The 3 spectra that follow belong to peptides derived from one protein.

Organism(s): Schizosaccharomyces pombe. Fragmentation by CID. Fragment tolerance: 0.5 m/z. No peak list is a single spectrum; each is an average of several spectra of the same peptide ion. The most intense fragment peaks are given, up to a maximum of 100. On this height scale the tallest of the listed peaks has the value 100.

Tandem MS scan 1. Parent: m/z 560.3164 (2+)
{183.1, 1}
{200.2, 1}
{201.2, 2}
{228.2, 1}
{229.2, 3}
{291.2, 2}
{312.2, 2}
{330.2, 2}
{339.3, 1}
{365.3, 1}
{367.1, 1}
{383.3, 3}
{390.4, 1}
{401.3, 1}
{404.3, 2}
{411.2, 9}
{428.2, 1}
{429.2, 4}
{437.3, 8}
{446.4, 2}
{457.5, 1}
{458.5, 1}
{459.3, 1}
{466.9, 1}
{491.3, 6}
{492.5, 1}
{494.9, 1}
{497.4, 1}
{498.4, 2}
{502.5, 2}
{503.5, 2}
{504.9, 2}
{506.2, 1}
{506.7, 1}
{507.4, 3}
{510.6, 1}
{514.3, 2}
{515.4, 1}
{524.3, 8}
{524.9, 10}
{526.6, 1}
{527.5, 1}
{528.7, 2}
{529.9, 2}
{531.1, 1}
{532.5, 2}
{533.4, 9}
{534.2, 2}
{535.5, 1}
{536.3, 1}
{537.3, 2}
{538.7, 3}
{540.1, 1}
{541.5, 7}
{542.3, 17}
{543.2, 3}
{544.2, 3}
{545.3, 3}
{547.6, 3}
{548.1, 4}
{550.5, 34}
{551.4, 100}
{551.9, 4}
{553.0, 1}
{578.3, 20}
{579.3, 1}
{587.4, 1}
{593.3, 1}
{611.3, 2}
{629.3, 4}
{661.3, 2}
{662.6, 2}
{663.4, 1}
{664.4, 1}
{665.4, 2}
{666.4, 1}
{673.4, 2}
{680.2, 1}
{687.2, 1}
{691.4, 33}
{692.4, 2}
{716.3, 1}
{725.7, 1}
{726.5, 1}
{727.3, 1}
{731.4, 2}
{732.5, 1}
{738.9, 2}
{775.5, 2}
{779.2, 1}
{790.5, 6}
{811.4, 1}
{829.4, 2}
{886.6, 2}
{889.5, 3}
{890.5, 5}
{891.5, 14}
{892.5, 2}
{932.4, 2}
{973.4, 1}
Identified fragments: 291.2 (y3+); 404.3 (y4+); 491.3 (y5+); 578.3 (y6+); 691.4 (y7+); 790.5 (y8+); 891.5 (y9+); 229.2 (b2+); 330.2 (b3+); 429.2 (b4+); 542.3 (b5+); 629.3 (b6+); 411.2 (b4-H2O+); 524.3 (b5-H2O+); 611.3 (b6-H2O+); 551.4 (precursor-H2O++); 543.2 (b5+ 13C); 579.3 (y6+ 13C); 692.4 (y7+ 13C); 892.5 (y9+ 13C)
Shortlist: {"LDTVLSSLGSK": "confident"}

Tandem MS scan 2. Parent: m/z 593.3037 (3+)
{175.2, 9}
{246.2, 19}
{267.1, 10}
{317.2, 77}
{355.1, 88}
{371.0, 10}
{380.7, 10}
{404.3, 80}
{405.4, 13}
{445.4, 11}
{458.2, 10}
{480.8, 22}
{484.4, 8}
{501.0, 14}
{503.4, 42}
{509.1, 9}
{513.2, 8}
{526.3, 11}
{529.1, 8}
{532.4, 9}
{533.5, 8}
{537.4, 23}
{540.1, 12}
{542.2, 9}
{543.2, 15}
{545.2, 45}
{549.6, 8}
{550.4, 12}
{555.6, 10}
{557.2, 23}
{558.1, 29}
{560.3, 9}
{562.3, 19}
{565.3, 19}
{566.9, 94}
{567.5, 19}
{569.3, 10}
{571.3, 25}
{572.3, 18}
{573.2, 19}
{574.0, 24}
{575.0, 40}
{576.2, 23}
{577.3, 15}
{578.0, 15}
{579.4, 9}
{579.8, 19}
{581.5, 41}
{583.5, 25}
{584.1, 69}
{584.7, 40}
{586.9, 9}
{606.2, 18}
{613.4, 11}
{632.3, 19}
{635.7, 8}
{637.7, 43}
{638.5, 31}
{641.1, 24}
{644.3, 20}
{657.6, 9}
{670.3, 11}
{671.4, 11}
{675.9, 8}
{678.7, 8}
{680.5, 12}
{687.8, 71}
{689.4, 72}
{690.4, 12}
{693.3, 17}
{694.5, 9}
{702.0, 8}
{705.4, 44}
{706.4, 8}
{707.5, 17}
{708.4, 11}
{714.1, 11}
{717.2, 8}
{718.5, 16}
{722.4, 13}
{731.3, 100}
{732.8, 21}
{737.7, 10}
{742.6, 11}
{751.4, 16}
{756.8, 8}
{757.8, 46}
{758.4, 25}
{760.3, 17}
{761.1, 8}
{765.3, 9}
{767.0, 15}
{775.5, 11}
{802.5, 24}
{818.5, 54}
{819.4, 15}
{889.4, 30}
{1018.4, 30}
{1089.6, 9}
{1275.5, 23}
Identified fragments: 175.2 (y1+); 246.2 (y2+); 317.2 (y3+); 404.3 (y4+); 503.4 (y5+); 632.3 (y6+); 689.4 (y7+); 380.7 (y8++); 480.8 (y10++); 537.4 (y11++); 586.9 (y12++); 751.4 (y15++); 705.4 (b6+); 818.5 (b7+); 1018.4 (b9+); 1089.6 (b10+); 545.2 (b10++); 574.0 (b11++); 687.8 (b13++); 731.3 (b14++); 767.0 (b15++); 802.5 (b16++); 671.4 (y7-H2O+); 445.4 (y9++ or b8++); 889.4 (y9+ or b8+); 405.4 (y4+ 13C); 690.4 (y7+ 13C); 706.4 (b6+ 13C); 819.4 (b7+ 13C)
Shortlist: {"LYEAEVLAEAGEVSAAR": "confident"}

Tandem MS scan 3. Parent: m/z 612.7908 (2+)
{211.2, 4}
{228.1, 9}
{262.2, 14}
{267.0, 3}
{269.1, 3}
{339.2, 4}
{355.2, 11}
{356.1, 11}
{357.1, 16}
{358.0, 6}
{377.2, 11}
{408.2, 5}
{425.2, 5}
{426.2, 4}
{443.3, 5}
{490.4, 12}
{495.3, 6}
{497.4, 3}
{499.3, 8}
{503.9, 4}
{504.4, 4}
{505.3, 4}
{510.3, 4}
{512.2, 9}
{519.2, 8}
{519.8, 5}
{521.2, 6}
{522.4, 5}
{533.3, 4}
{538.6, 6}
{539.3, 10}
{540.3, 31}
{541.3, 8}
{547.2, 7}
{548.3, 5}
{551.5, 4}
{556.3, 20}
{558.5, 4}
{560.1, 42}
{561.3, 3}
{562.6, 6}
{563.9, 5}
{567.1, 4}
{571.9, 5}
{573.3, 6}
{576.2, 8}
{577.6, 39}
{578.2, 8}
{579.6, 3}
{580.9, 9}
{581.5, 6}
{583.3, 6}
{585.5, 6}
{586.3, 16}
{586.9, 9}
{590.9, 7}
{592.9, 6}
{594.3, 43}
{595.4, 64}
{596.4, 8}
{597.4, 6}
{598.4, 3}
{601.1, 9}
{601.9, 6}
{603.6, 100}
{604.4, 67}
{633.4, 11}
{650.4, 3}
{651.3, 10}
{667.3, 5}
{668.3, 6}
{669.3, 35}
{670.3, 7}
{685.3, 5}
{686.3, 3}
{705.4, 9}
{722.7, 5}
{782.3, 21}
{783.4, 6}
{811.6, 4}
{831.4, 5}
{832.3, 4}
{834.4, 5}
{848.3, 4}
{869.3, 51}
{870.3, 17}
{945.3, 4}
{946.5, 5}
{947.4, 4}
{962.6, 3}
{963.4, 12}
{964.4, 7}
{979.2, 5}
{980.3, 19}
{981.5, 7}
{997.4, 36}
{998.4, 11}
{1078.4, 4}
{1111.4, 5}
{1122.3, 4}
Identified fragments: 262.2 (y2+); 377.2 (y3+); 540.3 (y4+); 669.3 (y5+); 782.3 (y6+); 869.3 (y7+); 997.4 (y8+); 1111.4 (y9+); 228.1 (b2+); 356.1 (b3+); 443.3 (b4+); 556.3 (b5+); 685.3 (b6+); 848.3 (b7+); 963.4 (b8+); 1078.4 (b9+); 651.3 (y5-H2O+); 980.3 (y8-NH3+); 490.4 (y8-H2O++); 211.2 (b2-NH3+); 339.2 (b3-NH3+); 425.2 (b4-H2O+); 539.3 (b5-NH3+); 667.3 (b6-H2O+); 668.3 (b6-NH3+); 831.4 (b7-NH3+); 603.6 (precursor-H2O++); 541.3 (y4+ 13C); 670.3 (y5+ 13C); 783.4 (y6+ 13C); 870.3 (y7+ 13C); 964.4 (b8+ 13C); 998.4 (y8+ 13C)
Shortlist: {"LNQSLEYDDK": "confident"}

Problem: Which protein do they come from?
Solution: COPII coat assembly protein sec16 (sec16, O14029).